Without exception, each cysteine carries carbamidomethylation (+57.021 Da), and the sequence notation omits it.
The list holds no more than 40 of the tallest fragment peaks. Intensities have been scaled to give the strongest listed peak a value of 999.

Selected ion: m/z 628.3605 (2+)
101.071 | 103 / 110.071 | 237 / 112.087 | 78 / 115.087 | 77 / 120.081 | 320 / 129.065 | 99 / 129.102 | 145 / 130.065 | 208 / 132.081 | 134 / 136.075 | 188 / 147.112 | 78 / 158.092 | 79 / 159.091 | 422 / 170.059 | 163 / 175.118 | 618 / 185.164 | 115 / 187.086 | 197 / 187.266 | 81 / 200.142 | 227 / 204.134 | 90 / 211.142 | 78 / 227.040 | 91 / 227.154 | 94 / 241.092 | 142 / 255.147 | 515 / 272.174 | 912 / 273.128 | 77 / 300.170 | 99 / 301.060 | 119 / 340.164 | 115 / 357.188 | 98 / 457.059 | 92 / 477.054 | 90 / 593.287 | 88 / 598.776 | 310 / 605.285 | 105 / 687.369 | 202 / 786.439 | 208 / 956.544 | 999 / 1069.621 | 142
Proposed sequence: WIGLVNLVADR
Assignment confidence: 99%
Elemental formula: C58H94N16O15 | Matched intensity: 47% | Backbone bonds with an ion: 6 of 10 | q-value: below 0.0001 | Protein match: Lipid-A-disaccharide synthase (lpxB, A0A0K2GG48) | Measured neutral mass: 1254.706 Da
Fragment ions: 112.087 (imm. R-NH3), 158.092 (y1-NH3), 159.091 (imm. W), 175.118 (y1), 272.174 (a2), 300.170 (b2), 357.188 (b3), 687.369 (y6), 786.439 (y7), 956.544 (y9), 1069.621 (y10)

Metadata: The biological material was derived from Nitrospira moscoviensis. Sample conditions: run type: fraction series; strain: M-1; genome: NZ_CP011801.1; material: cells; medium: NOB mineral salts medium with nitrite; setting: membrane bioreactor, steady state; extract: soluble protein fraction, high pH reversed-phase fractionated; fraction: high pH fraction 8. Peptides were produced with trypsin as the protease. The mass spectrometer used for acquisition was Q Exactive.